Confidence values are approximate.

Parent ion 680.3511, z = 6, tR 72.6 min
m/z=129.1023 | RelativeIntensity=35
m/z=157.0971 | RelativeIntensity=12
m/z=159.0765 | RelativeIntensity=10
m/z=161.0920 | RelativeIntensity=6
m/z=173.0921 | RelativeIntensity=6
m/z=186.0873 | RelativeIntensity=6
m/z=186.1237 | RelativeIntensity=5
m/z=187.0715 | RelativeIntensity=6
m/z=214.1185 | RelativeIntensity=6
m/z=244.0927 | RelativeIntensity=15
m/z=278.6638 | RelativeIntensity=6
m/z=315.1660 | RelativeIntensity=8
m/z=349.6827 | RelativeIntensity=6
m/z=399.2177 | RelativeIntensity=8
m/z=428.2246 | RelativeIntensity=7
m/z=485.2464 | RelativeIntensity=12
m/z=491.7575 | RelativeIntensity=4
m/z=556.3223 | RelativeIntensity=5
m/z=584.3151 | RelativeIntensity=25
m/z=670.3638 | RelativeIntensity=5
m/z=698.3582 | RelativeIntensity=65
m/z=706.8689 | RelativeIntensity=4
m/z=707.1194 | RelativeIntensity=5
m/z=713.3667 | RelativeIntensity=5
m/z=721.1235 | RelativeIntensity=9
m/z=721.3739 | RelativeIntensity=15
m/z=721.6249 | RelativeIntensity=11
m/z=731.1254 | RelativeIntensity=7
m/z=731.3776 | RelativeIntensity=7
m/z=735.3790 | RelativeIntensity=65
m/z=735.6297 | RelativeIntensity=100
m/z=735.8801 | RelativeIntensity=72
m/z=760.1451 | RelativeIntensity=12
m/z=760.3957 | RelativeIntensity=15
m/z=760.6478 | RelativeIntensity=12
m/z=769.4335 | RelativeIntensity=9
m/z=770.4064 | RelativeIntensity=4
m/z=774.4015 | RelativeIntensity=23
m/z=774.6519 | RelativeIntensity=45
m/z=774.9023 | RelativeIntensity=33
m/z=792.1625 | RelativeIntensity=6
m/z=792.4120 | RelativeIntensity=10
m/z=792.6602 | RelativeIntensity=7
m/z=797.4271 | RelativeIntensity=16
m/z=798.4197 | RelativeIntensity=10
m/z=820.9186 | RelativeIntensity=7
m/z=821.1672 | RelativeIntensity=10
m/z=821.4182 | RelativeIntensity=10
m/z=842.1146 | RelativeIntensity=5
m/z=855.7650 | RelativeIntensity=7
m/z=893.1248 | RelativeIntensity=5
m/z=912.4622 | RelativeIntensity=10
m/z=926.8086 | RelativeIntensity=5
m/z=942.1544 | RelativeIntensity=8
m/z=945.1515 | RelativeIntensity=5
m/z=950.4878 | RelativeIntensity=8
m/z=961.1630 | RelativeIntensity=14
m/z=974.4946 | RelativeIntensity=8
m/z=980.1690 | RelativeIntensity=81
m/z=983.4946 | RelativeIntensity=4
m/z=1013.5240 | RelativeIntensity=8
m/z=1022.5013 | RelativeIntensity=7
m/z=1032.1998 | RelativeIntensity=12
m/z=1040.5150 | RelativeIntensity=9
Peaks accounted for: y27+++ = 980.17, b7 = 698.36, b6 = 584.32, b8 = 797.43, N[Deamidated]AG internal = 244.09, y26+++ = 961.16, b5 = 485.25, y29+++ = 1032.20, b9 = 912.46, b11 = 1040.52, a8 = 769.43, y25+++ = 942.15, b8++ = 399.22, b11-H2O = 1022.50, b4 = 428.22, b7++ = 349.68, GVG internal = 214.12, y2 = 161.09, y15+++ = 556.32, y22+++ = 842.11, a7 = 670.36, b10 = 983.49
Leading candidate: DRGVGVNVN[Deamidated]AGVGGGGWGEEEERKPRPIGTERAWKLTAA
ID confidence: 80%

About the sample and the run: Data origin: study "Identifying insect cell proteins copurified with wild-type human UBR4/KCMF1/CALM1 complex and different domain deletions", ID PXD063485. The sample was prepared from Trichoplusia ni. Conditions of this sample: strain: High Five cells; material: purified recombinant human UBR4/KCMF1/CALM1 complex with copurified insect proteins; extract: HisTrap affinity and size-exclusion purification. The proteins underwent Asp-N digestion. The peptide ions were fragmented by HCD; the mass spectrometer was Orbitrap Exploris 480.